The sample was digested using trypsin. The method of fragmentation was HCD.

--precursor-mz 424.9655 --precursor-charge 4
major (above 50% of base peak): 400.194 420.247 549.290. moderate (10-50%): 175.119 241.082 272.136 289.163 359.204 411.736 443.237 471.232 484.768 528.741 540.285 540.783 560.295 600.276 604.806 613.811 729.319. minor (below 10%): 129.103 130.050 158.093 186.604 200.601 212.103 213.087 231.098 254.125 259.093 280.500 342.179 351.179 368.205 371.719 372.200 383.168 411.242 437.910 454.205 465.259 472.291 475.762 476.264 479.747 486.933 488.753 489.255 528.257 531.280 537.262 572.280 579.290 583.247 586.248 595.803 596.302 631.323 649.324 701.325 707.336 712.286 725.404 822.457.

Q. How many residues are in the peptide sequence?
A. Peptide length = 14 residues.

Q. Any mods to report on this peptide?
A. None to report.

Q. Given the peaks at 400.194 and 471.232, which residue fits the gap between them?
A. The difference is 71.038, which corresponds to alanine (A), residue mass 71.037.

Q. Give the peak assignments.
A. 420.25 y(7)^2+; 549.29 y(9)^2+; 400.19 b(3); 471.23 b(4); 484.77 y(8)^2+; 272.14 b(2); 604.81 y(10)-18^2+; 359.20 y(3); 443.24 a(4); 613.81 y(10)^2+; 600.28 b(5); 540.78 y(9)-18^2+ isotope; 175.12 y(1); 540.29 y(9)-18^2+; 729.32 b(6); 411.74 y(7)-17^2+; 241.08 internal EE-18; 372.20 a(3); 454.21 b(4)-17; 476.26 y(8)-18^2+ isotope; 475.76 y(8)-18^2+; 383.17 b(3)-17; 822.46 y(7)-17; 649.32 y(11)^2+; 472.29 y(4); 368.21 internal PNR; 280.50 y(7)^3+; 200.60 b(3)^2+; 572.28 a(5); 371.72 y(6)^2+; 259.09 internal EE; 725.40 y(6)-17; 342.18 y(3)-17; 701.33 a(6); 231.10 internal EE-28; 583.25 b(5)-17; 411.24 y(7)-18^2+; 212.10 internal PN; 712.29 b(6)-17; 158.09 y(1)-17; 254.13 b(2)-18

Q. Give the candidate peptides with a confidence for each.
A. RDQAEEEPNRIPSR 0.99